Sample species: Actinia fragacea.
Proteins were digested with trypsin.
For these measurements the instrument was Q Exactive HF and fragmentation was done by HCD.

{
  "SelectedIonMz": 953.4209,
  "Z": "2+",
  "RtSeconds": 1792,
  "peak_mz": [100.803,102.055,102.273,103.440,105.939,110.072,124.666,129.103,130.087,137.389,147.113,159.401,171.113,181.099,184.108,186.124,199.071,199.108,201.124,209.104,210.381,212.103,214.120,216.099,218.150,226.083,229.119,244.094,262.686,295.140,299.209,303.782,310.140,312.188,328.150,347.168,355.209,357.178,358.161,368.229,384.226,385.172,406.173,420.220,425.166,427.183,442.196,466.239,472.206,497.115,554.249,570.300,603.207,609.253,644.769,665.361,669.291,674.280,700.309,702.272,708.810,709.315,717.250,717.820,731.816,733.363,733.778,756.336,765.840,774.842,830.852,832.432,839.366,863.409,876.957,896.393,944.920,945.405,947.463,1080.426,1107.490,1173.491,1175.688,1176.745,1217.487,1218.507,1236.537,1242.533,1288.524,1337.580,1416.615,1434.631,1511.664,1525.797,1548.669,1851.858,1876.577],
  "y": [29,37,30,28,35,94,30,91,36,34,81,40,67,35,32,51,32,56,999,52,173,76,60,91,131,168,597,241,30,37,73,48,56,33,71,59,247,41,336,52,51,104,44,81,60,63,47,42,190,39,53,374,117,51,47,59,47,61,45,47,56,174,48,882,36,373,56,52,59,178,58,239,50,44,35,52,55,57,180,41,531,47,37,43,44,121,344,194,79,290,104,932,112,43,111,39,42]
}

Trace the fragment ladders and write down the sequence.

The precursor has m/z 953.4209 and charge 2+, which gives a neutral mass of 1904.827 Da.

y ladder (C-terminus first), start = water + proton (19.018):
y1 147.113: +128.095 = K
y2 218.150: +71.037 = A
y3 355.209: +137.059 = H
y5 570.300: +215.091 = a gap that fits N + T, or Q + S (order open)
y6 733.363: +163.063 = Y
y7 832.432: +99.069 = V
y8 947.463: +115.031 = D
y9 1107.490: +160.027 = C(+57.02)
y10 1236.537: +129.047 = E
y11 1337.580: +101.043 = T
y12 1434.631: +97.051 = P
y13 1548.669: +114.038 = N
Remainder from the last y ion to MH+: 357.17 = a gap (residues unknown)

b series, read from the N-terminus, beginning at a proton (1.007):
b2 229.119: +228.112 = a gap that fits D + L/I, or E + V, or M + P (order open)
b3 358.161: +129.042 = E
b4 472.206: +114.045 = N

The steps fix (228.112 Da)ENPTEC(cam)DVY(215.091 Da)HAK, where a mass stands for residues that they leave open.

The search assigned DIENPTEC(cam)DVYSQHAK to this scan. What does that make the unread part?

228.112 Da is DI, whose residues add up to 228.111.
215.091 Da is SQ, whose residues add up to 215.091.
Its calculated mass is 1904.821 Da, and the precursor gives 1904.827.

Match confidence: 99%
Identified fragments:
  201.124 a2
  1434.631 y12
  717.820 y12 2+
  229.119 b2
  1107.490 y9
  570.300 y5
  733.363 y6
  1236.537 y10
  358.161 b3
  1337.580 y11
  355.209 y3
  244.094 EN internal
  832.432 y7
  472.206 b4
  947.463 y8
  774.842 y13 2+
  226.083 EN-H2O internal
  218.150 y2
  603.207 PTEC(cam)D internal
  1548.669 y13
  1416.615 y12-H2O
  110.072 Imm-H
  216.099 SQ internal
  129.103 y1-H2O
  147.113 y1
  212.103 NP internal
  328.150 PTE internal
  171.113 PT-CO internal
  765.840 y13-H2O 2+
  830.852 y14-NH3 2+
  310.140 PTE-H2O internal
  708.810 y12-H2O 2+
  199.108 PT internal
  554.249 y9 2+
  209.104 HA internal
  839.366 y14 2+
  442.196 ENPT internal
  702.272 PTEC(cam)DV internal
  669.291 y11 2+
  466.239 y4-NH3
  357.178 IEN internal
  102.055 Imm-E
  130.087 y1-NH3
  181.099 PT-H2O internal
  184.108 NP-CO internal